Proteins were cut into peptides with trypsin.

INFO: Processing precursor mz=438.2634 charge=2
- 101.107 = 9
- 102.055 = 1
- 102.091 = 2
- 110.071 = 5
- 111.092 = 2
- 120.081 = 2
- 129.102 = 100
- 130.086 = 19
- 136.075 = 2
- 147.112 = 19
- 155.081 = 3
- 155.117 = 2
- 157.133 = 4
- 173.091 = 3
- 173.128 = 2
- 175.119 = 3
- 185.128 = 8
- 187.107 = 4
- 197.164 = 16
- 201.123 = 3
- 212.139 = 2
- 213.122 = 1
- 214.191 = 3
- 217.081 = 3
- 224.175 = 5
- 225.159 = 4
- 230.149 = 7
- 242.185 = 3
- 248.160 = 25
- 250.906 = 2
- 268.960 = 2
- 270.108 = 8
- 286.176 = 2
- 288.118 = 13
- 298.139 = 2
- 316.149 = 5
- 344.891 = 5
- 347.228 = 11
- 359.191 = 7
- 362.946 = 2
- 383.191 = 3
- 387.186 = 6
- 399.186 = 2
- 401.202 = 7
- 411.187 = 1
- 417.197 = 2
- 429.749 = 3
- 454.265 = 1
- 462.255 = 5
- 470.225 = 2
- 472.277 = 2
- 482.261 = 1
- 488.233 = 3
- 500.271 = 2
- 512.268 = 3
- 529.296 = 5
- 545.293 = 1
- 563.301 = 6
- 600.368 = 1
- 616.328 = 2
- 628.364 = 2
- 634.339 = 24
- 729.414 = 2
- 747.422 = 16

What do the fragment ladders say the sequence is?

In neutral form, the 2+ precursor at m/z 438.2634 has a mass of 874.512 Da.

Starting from water plus a proton (19.018), the y series reads from the C-terminus:
y1 147.112: +128.094 = K
y2 248.160: +101.048 = T
y3 347.228: +99.068 = V
y4 462.255: +115.027 = D
y5 563.301: +101.046 = T
y6 634.339: +71.038 = A
y7 747.422: +113.083 = L/I
Last y ion to MH+: 128.10 = K

b ladder, starting at 1.007 for a proton, read from the N-terminus:
b2 242.185: +241.178 = a gap that could be K + L/I
b? 529.296: +287.111 = a gap that could be T + W
b? 628.364: +99.068 = V
b? 729.414: +101.050 = T
From the last b ion to the whole peptide (MH+ - H2O): 128.09 = K

For the matched peptide, KLATDVTK, the calculated mass is 874.512 Da. Telling L from I takes more than these masses.

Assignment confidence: 0.99
Fragment matches: 101.107 a(1) | 129.102 y(1)-H2O | 130.086 y(1)-NH3 | 147.112 y(1) | 155.081 internal-AT-H2O | 157.133 internal-LA-CO | 173.091 internal-AT | 173.128 internal-VT-CO | 185.128 internal-LA | 201.123 internal-VT | 214.191 a(2) | 217.081 internal-TD | 224.175 b(2)-H2O | 225.159 b(2)-NH3 | 230.149 y(2)-H2O | 242.185 b(2) | 248.160 y(2) | 270.108 internal-ATD-H2O | 286.176 internal-LAT | 288.118 internal-ATD | 298.139 internal-TDV-H2O | 316.149 internal-TDV | 347.228 y(3) | 387.186 internal-ATDV | 401.202 internal-LATD | 417.197 internal-TDVT | 429.749 precursor-NH3^2 | 462.255 y(4) | 512.268 b(5)-NH3 | 529.296 b(5) | 545.293 y(5)-H2O | 563.301 y(5) | 600.368 a(6) | 616.328 y(6)-H2O | 628.364 b(6) | 634.339 y(6) | 729.414 b(7) | 747.422 y(7)